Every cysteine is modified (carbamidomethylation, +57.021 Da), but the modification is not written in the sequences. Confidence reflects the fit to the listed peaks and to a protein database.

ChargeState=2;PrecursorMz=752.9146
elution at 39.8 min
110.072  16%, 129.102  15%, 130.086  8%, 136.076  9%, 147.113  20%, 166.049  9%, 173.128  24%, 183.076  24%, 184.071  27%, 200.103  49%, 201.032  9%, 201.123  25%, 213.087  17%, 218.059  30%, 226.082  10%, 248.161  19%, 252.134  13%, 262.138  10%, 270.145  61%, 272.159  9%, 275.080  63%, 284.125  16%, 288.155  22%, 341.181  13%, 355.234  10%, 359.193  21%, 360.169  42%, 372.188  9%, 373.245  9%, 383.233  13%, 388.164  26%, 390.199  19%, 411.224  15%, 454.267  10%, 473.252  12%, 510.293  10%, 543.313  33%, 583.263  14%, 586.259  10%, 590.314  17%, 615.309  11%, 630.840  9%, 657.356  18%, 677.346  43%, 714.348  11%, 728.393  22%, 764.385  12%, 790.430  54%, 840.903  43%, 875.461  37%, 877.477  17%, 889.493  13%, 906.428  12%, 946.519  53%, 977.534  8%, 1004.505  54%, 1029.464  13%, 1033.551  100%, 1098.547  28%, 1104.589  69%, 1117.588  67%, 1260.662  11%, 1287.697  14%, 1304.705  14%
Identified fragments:
147.11 y1
262.14 y2
390.20 y3
590.31 y5
677.35 y6
790.43 y7
889.49 y8
946.52 y9
1033.55 y10
1104.59 y11
1304.71 y13
201.12 b2
288.16 b3
129.10 y1-H2O
130.09 y1-NH3
372.19 y3-H2O
270.15 b3-H2O
383.23 b4-H2O
454.27 b5-H2O
173.13 a2
272.16 int. SLA
359.19 int. SSLA
Proposed sequence: LSSLASGVISSIQDK (confidence 0.99)
Modifications: none
Formula: C64H113N17O24
Intensity explained: 41%
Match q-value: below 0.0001
Protein: Arf-GAP domain-containing protein (NEZAVI_LOCUS3678, A0A9P0H2N0)
Location: 516-530
Protein's organism: Nezara viridula
Measured neutral mass: 1503.815 Da
Order not fixed by the main ion series: L1-S2, S11-I12
Probably mixed in: GCGIIEFANPDLAK (2+), giving b2 218.06, b3 275.08, b4 388.16, y5 543.31, y6 657.36, y7 728.39, y8 875.46, y9 1004.51, y10 1117.59, y12 1287.70

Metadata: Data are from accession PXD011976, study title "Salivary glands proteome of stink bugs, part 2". Sample species: Nezara viridula. Sample details: material: salivary glands; sex and stage: mature female; extract: soluble protein extract, trypsin digest. The protein sample was treated with trypsin for digestion. The spectra were recorded on Q Exactive Plus.